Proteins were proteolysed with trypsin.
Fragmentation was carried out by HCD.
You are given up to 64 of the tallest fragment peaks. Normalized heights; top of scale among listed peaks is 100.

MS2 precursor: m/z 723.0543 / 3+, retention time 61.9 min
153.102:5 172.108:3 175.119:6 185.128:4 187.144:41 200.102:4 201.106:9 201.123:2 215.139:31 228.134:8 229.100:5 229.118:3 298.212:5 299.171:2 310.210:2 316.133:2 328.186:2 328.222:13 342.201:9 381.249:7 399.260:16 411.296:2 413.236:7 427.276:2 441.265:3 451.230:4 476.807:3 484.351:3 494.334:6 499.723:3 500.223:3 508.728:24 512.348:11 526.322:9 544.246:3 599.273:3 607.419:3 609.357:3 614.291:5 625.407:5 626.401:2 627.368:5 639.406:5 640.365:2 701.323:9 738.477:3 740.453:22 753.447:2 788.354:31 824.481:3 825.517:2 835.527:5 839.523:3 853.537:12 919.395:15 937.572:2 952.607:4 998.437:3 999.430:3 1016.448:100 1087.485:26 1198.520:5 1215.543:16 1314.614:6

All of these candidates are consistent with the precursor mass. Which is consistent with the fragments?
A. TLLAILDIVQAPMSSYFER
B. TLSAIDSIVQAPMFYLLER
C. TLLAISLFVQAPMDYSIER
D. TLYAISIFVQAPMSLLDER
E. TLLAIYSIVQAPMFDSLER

Answer A: TLLAILDIVQAPMSSYFER. In terms of matched b and y ions, the counts are 19 for A, 2 for B, 5 for C, 2 for D and 5 for E.

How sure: almost certain
Fragment ions: 172.108 int. QA-CO; 175.119 y1; 185.128 int. LA; 187.144 a2; 200.102 int. QA; 201.106 int. PM-CO; 201.123 int. LD-CO; 215.139 b2; 228.134 int. VQ; 229.100 int. PM; 229.118 int. LD; 298.212 int. LLA; 299.171 int. VQA; 310.210 b3-H2O; 316.133 int. PMS; 328.186 int. DIV; 328.222 b3; 342.201 int. ILD; 381.249 b4-H2O; 399.260 b4; 411.296 int. LLAI; 413.236 int. AILD; 451.230 y3; 484.351 a5; 494.334 b5-H2O; 499.723 y8-H2O++; 500.223 y8-H2O++ M+1; 508.728 y8++; 512.348 b5; 544.246 y9++; 599.273 y10-H2O++; 607.419 b6-H2O; 614.291 y4; 701.323 y5; 740.453 b7; 788.354 y6; 835.527 b8-H2O; 853.537 b8; 919.395 y7; 952.607 b9; 998.437 y8-H2O; 999.430 y8-NH3; 1016.448 y8; 1087.485 y9; 1198.520 y10-NH3; 1215.543 y10; 1314.614 y11